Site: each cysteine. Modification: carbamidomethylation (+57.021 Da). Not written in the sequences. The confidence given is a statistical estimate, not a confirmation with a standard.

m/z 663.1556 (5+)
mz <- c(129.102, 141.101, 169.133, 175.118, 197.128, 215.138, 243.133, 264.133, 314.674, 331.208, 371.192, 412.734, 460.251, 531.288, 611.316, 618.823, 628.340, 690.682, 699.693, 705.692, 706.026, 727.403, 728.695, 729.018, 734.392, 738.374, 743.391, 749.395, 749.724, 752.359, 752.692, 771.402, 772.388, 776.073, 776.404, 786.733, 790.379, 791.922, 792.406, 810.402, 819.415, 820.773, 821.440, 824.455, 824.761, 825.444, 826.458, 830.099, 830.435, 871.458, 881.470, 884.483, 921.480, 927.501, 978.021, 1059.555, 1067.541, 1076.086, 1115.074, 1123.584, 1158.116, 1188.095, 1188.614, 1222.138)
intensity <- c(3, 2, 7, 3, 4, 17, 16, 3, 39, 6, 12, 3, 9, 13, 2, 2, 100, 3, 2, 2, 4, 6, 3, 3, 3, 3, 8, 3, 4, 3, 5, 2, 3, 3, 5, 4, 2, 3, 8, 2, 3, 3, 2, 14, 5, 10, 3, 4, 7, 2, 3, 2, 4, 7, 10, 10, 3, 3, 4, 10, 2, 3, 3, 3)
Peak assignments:
175.12	y1
331.21	y3
460.25	y4
531.29	y5
628.34	y6
314.67	y6^2
727.40	y7
824.46	y8
412.73	y8^2
243.13	b2
371.19	b3
1188.10	b23^2
792.41	b23^3
830.10	b24^3
611.32	y6-17
215.14	a2
169.13	PV-28 internal
197.13	PV internal
830.44	b24^3 13C
Proposed peptides:
1. LEQYTSAIEGTKSAKPTKPAASDLPVPAEGVR (prob. 0.90)
PTMs: none; Calculated monoisotopic mass: 3310.7409 Da; Mass error: +0.2 ppm; Share of listed intensity explained: 61%; Cleavages seen: 10 of 31; Source protein: Caldesmon (CALD1, Q05682); Position in protein: 679-710; Neutral mass: 3310.742 Da

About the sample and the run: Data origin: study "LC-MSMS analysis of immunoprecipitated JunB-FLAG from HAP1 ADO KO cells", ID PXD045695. The sample was sourced from Homo sapiens. Experimental condition: strain: HAP1; material: cells; genotype: ADO knockout, transfected with JUNB-FLAG plasmid; health: chronic myelogenous leukemia derived cell line; treatment: non-targeting control siRNA; dose: 25 nM siRNA; medium: IMDM; extract: JUNB-FLAG immunoprecipitation (Flag-Trap), Arg-C digest. Instrument and fragmentation method: Orbitrap Eclipse, HCD.